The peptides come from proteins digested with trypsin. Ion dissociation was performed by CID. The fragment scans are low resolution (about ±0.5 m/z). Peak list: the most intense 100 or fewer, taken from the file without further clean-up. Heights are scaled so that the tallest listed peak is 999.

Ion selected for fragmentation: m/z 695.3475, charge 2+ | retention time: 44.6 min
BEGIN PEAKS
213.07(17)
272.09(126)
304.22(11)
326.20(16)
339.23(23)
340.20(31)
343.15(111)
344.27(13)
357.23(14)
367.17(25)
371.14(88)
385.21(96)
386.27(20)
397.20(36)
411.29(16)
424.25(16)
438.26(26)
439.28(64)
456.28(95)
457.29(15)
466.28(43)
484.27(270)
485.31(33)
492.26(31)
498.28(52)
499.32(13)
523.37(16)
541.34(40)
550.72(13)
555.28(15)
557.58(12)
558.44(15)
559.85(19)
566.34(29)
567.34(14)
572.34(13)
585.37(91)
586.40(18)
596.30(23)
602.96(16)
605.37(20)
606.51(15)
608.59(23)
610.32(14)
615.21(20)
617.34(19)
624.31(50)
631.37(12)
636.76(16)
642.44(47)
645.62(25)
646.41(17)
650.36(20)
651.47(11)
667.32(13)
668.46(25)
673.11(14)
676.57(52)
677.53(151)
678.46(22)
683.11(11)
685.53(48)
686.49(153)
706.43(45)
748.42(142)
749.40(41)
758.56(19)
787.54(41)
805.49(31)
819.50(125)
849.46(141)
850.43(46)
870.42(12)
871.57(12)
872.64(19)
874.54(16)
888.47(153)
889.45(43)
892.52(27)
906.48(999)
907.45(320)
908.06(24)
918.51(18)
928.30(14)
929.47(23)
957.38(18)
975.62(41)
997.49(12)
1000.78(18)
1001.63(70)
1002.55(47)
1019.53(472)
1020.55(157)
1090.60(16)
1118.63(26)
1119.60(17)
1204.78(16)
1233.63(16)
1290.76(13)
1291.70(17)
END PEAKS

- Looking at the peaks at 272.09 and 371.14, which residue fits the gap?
  Observed 99.05, residue mass 99.07, matched to valine (V).

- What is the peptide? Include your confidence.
  VGDVLGTYSTSYK
Reliability: 0.99
Runners-up: n/a

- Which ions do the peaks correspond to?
  906.48 [y8], 1019.53 [y9], 907.45 [y8 13C], 484.27 [b5], 1020.55 [y9 13C], 888.47 [y8-H2O], 686.49 [precursor-H2O++], 748.42 [y6], 849.46 [y7], 272.09 [b3], 343.15 [a4], 456.28 [a5], 585.37 [y5], 371.14 [b4], 1001.63 [y9-H2O], 498.28 [y4], 624.31 [b7-H2O], 642.44 [b7], 850.43 [y7 13C], 466.28 [b5-H2O], 787.54 [b8-H2O], 749.40 [y6 13C], 975.62 [b10-H2O], 541.34 [b6], 397.20 [y3], 485.31 [b5 13C], 805.49 [b8], 892.52 [b9], 1118.63 [y10], 586.40 [y5 13C], 1119.60 [y10 13C], 499.32 [y4 13C]

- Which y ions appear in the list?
  y3, y4, y5, y6, y7, y8, y9 and y10.

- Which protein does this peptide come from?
  Vancomycin resistance protein YoaR, contains peptidoglycan-binding and VanW domains (SAMN02745229_00798, A0A1M5UZT2, Butyrivibrio fibrisolvens), residues 214 to 226.